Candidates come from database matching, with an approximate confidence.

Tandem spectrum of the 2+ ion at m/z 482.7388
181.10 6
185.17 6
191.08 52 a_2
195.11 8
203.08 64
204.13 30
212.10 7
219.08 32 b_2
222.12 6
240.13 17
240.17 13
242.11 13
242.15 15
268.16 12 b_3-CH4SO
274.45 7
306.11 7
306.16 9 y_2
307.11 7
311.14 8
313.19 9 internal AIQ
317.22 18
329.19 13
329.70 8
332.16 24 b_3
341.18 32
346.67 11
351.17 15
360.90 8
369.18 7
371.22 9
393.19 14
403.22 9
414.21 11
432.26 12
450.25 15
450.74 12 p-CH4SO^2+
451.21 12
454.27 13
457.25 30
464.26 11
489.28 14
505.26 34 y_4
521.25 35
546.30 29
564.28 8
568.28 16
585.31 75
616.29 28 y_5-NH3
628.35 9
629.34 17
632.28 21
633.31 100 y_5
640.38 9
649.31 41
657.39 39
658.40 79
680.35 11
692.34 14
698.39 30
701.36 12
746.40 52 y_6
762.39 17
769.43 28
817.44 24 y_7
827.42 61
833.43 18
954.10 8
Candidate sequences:
1. M(+15.99)AIQQAMR (likely)
2. MAIQQAM(+15.99)R (long shot)
The site of the modification is ambiguous.
Protein's organism: Chlorobaculum tepidum
Observed mass: 963.463 Da

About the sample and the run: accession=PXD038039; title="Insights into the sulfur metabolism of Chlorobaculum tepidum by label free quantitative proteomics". Organism(s): Chlorobaculum tepidum TLS. Proteins were cut into peptides with trypsin. The data were collected using HCD fragmentation.